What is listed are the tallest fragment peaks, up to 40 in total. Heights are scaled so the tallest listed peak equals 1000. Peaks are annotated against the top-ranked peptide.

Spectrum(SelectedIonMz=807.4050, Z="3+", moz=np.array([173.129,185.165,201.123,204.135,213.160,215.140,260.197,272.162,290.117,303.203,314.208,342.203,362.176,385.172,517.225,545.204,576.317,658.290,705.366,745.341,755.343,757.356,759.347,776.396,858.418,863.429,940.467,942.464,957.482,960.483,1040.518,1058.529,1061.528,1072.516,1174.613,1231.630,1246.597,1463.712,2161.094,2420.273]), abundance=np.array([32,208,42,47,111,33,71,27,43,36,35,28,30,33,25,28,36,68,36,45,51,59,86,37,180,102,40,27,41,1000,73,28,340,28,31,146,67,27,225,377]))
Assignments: y2 at 204.135; y3 at 303.203; y5 at 576.317; y6 at 705.366; y7 at 776.396; y8 at 863.429; y9 at 960.483; y10 at 1061.528; y11 at 1174.613; y12 at 1231.630; y14 at 1463.712; b2 at 213.160; b3 at 342.203; b7 at 759.347; b8 at 858.418; b9 at 957.482; b10 at 1058.529; b12 at 1246.597; y9-H2O at 942.464; b9-NH3 at 940.467; b10-H2O at 1040.518; a2 at 185.165; a3 at 314.208; int. VT-CO at 173.129; int. VT at 201.123; int. IT at 215.140; int. GIT at 272.162; int. TMG at 290.117; int. PSAE at 385.172; int. PSAEC[+57.0215] at 545.204; int. PSAEC[+57.0215]I at 658.290
Proposed peptide: VIESSENVVTMGITPSAEC[+57.0215]IVGK
Estimated confidence: very high, 99%
PTMs: carbamidomethylation on C19 | Elemental formula: C102H174N26O37S2 | Error: -1.8 ppm | Explained intensity: 77% | Protein: protein-glutamine gamma-glutamyltransferase (f13a1b, Q08CA3) | Protein's organism: Danio rerio

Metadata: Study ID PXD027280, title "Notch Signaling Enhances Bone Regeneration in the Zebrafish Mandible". Organism(s): Danio rerio. Sample details: material: regenerating mandible tissue. The peptides come from proteins digested with trypsin. The mass spectrometer used for acquisition was Q Exactive HF. Processing: isotope clusters collapsed and converted to charge 1; other peaks left as measured.